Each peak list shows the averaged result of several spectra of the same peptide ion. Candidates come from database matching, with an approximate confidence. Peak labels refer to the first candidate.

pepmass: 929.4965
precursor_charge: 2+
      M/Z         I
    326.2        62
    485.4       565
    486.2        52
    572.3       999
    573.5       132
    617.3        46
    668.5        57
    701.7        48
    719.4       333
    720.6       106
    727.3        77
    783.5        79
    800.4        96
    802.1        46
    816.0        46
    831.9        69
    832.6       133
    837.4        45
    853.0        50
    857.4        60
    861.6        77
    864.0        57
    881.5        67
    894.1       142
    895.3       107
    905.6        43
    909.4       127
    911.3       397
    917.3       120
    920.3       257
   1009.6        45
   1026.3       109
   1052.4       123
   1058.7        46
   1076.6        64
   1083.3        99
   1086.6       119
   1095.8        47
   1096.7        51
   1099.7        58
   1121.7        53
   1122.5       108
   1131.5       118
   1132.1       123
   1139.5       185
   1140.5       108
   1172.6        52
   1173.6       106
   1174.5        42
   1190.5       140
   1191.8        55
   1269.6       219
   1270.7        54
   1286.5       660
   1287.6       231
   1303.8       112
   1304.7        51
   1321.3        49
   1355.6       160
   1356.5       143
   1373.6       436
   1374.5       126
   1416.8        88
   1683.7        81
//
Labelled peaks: y4 (485.4), y4+i (486.2), y5 (572.3), b6 (668.5), y6 (719.4), y6+i (720.6), b7 (783.5), y13^2 (802.1), y7 (832.6), y14^2 (837.4), y15-H2O^2 (864.0), precursor-H2O^2 (920.3), b9-NH3 (1009.6), b9 (1026.3), b10-H2O (1121.7), b10-NH3 (1122.5), b10 (1139.5), b10+i (1140.5), y10-H2O (1172.6), y10-NH3 (1173.6), y10-NH3+i (1174.5), y10 (1190.5), b11-NH3 (1269.6), b11-NH3+i (1270.7), b11 (1286.5), b11+i (1287.6), y11 (1303.8), y11+i (1304.7), b12-H2O (1355.6), b12-H2O+i (1356.5), b12 (1373.6), b12+i (1374.5), y12 (1416.8), b15 (1683.7)
Proposed peptide: LAAWIIDNELFSPNVR 0.99
Modified residues: none
Elemental formula: C86H132N22O24
Calculated mass: 1856.9785 Da
Matched intensity: 69%
Bonds covered: 11 of 15
Protein: AMP deaminase (ada1, P50998)
Residues: 455-470
Species: Schizosaccharomyces pombe

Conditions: Biological source: Schizosaccharomyces pombe. The spectra were recorded with CID fragmentation. Fragments were measured at unit resolution, so match them within 0.5 m/z.